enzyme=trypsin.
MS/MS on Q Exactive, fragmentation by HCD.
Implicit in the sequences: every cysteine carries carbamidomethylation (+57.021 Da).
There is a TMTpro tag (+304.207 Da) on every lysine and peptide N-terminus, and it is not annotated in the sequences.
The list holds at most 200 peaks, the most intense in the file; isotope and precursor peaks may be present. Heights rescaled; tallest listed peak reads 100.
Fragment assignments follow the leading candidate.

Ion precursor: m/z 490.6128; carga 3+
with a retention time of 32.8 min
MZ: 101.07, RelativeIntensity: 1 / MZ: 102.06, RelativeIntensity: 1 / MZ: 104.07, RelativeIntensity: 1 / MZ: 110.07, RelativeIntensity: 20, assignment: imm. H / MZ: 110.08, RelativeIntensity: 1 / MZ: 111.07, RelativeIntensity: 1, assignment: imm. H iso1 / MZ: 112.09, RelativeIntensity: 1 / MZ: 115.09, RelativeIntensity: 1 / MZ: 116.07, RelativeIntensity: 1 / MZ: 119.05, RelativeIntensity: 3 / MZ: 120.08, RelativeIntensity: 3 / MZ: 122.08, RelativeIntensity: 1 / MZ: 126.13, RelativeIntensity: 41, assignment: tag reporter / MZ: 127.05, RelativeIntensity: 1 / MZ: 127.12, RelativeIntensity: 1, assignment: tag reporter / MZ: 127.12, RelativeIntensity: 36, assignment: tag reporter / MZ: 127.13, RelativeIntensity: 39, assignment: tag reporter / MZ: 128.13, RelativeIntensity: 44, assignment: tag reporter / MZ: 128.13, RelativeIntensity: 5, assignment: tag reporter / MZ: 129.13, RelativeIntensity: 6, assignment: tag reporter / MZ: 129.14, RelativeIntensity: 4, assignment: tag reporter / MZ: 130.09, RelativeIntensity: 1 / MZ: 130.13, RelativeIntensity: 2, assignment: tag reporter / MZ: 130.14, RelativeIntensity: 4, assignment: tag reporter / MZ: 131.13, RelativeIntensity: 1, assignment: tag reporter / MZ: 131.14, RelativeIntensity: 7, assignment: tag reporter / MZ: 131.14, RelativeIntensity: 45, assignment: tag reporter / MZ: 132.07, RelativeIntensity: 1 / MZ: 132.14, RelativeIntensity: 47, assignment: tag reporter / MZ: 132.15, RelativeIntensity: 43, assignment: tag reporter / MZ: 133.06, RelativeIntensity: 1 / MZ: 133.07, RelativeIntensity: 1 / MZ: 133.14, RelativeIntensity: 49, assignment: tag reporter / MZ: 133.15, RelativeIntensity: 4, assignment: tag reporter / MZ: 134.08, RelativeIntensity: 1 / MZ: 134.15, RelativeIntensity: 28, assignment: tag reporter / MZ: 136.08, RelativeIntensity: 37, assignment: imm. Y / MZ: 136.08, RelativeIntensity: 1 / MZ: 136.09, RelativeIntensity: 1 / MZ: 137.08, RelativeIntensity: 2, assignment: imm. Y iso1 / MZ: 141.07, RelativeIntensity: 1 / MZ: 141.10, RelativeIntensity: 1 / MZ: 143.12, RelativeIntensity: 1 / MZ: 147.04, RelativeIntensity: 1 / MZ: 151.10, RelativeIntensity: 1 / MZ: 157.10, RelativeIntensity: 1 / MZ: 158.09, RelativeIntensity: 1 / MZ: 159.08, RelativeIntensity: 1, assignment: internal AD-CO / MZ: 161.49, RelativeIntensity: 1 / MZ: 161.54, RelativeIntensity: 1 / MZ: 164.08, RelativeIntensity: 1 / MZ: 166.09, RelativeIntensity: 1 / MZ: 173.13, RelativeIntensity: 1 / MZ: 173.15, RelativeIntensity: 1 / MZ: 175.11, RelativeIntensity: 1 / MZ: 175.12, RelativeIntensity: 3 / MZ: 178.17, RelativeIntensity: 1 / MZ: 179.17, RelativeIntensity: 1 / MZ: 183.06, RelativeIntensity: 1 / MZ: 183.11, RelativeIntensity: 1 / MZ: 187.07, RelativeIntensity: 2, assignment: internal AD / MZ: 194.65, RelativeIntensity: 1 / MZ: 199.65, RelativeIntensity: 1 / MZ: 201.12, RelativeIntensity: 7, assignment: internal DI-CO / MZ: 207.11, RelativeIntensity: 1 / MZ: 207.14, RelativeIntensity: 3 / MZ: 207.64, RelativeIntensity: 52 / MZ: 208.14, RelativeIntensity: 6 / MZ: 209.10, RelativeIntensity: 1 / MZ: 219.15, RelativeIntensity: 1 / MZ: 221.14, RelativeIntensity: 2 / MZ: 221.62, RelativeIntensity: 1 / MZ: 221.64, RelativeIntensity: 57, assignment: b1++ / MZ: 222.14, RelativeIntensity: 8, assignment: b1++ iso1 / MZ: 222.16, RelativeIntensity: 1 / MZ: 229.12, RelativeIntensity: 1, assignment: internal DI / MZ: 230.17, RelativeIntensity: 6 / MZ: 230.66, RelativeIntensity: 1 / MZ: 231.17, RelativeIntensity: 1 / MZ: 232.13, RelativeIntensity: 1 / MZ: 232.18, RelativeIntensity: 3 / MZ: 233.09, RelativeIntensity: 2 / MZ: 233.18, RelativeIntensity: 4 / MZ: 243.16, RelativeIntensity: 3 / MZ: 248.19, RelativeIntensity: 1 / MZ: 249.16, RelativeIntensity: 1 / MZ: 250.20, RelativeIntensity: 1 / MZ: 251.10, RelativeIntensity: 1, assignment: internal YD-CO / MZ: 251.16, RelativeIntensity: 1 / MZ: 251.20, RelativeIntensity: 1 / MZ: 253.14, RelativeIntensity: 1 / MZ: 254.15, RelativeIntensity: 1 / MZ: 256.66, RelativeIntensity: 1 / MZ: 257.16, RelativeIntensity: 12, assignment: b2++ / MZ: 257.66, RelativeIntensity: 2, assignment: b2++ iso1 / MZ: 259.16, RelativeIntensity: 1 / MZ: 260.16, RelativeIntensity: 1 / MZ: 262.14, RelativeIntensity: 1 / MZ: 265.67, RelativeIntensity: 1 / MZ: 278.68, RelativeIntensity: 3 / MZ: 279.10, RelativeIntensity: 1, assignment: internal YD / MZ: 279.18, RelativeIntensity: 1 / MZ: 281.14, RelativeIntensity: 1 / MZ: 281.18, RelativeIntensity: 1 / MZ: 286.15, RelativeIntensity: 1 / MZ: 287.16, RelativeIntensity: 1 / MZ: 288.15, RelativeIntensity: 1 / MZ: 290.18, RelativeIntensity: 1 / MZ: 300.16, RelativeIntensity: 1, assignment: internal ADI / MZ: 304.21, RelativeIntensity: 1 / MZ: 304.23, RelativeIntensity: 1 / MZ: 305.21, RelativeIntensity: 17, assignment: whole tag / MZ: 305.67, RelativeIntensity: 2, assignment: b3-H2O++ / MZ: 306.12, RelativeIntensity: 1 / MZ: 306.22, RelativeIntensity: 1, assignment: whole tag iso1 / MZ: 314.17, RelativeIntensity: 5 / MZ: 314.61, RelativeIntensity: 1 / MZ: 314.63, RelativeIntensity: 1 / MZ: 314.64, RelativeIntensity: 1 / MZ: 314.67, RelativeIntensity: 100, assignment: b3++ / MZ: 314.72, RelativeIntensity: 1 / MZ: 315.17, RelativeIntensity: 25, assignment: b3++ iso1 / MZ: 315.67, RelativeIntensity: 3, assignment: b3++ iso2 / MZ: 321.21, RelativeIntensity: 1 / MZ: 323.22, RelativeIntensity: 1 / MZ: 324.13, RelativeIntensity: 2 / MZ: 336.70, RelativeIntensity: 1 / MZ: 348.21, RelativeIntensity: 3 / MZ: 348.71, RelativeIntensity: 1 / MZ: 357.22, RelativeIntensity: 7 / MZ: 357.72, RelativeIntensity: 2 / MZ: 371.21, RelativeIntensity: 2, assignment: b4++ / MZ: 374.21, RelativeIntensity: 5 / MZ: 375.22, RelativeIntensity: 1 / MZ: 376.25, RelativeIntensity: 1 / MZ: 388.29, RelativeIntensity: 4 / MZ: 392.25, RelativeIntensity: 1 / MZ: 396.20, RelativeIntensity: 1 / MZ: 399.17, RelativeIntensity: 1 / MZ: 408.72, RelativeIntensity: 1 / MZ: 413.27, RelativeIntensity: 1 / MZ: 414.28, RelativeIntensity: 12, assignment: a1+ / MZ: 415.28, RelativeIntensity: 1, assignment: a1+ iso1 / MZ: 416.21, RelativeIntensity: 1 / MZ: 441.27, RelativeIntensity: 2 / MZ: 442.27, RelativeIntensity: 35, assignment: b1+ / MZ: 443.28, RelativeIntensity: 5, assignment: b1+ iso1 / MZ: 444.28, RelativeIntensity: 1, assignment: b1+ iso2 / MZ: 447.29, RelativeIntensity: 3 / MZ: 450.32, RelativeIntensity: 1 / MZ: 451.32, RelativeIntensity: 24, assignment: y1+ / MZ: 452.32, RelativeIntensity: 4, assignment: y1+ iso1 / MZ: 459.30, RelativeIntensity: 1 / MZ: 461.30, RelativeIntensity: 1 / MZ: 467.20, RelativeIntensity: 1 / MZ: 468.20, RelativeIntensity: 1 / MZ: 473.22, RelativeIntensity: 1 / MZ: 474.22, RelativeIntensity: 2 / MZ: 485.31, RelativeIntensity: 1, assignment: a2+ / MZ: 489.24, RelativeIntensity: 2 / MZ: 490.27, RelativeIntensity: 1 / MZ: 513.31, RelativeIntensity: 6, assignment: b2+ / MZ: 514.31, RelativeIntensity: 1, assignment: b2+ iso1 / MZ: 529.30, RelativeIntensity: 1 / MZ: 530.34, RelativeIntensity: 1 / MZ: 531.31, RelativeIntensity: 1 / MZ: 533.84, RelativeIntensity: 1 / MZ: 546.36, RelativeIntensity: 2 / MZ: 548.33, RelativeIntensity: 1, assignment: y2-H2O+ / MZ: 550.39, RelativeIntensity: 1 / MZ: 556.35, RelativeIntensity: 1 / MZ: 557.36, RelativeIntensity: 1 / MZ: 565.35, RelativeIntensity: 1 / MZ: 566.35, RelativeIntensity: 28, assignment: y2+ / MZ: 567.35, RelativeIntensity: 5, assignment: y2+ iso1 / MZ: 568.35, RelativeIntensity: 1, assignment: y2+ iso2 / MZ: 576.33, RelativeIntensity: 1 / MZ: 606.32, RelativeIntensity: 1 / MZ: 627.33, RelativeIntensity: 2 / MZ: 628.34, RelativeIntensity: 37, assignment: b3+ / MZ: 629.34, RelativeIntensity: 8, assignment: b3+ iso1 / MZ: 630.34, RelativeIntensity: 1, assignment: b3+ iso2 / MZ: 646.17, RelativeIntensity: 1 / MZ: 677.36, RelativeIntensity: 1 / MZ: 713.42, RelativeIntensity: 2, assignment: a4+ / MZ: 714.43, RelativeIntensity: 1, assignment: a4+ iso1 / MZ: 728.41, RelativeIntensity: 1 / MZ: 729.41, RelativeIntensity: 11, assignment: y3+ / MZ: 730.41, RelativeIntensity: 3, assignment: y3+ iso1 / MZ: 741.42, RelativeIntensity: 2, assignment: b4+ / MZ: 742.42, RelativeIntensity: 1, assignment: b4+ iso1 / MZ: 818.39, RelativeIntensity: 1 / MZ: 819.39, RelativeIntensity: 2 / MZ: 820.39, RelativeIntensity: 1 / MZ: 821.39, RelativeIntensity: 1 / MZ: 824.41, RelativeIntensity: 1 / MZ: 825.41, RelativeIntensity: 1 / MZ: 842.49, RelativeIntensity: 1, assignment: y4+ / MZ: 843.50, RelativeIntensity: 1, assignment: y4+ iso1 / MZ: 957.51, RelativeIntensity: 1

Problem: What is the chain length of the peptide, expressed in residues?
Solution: Length: 7 residues.

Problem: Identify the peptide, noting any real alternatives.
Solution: HADIYDK
Est. probability: 0.98

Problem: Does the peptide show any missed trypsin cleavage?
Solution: The peptide contains none.

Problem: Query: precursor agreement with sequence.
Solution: -0.4 ppm, based on a calculated m/z of 490.6130.

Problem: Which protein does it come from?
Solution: 14 kDa phosphohistidine phosphatase (PHPT1, Q9NRX4), residues 53 to 59.

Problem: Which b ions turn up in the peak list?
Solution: b1, b2, b3 and b4.